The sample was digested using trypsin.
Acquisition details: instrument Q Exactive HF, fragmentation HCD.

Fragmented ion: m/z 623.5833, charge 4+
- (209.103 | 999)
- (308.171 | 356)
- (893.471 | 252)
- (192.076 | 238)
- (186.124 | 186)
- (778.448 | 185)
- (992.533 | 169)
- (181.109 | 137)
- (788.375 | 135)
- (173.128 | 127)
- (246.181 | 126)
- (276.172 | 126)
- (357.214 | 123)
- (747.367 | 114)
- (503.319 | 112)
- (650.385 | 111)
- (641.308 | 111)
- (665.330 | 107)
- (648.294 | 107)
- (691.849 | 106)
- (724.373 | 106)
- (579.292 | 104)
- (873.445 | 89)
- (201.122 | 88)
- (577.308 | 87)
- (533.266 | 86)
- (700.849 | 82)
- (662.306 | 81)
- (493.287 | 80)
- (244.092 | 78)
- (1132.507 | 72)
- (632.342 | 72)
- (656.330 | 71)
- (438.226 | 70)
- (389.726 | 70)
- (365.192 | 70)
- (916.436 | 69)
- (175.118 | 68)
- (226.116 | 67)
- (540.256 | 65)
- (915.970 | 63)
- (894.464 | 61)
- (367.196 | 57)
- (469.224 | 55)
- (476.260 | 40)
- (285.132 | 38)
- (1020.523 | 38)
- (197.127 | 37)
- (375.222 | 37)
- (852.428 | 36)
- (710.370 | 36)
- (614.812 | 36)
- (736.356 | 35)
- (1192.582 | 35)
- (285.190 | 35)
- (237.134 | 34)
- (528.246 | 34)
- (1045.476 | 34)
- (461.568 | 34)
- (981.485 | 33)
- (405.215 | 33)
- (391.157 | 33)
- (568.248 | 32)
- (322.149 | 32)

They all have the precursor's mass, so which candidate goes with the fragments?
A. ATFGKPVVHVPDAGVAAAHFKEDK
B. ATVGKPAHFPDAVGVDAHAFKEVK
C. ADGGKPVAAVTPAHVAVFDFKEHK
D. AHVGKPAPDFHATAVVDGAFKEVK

The answer is D, AHVGKPAPDFHATAVVDGAFKEVK. Series b and y, matched ions: 0 for A, 5 for B, 2 for C and 20 for D.

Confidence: secure, 99%
Annotated peaks:
m/z 181.109: a2
m/z 186.124: int(GK)
m/z 209.103: b2
m/z 237.134: int(HV)
m/z 244.092: int(DGA)
m/z 246.181: y2
m/z 276.172: int(FK)
m/z 285.132: int(FH)
m/z 285.190: int(VGK)
m/z 308.171: b3
m/z 357.214: y3-H2O
m/z 365.192: b4
m/z 375.222: y3
m/z 389.726: y7^2
m/z 391.157: int(DGAF)
m/z 405.215: int(FKE)
m/z 476.260: b5-NH3
m/z 493.287: b5
m/z 503.319: y4
m/z 528.246: int(PAPDF)
m/z 568.248: int(PDFHA)
m/z 579.292: b11^2
m/z 614.812: b12^2
m/z 632.342: y12^2
m/z 650.385: y5
m/z 656.330: b13-H2O^2
m/z 665.330: b13^2
m/z 691.849: b14-H2O^2
m/z 700.849: b14^2
m/z 778.448: y7
m/z 873.445: b9
m/z 893.471: y8
m/z 915.970: y17^2
m/z 992.533: y9
m/z 1020.523: b10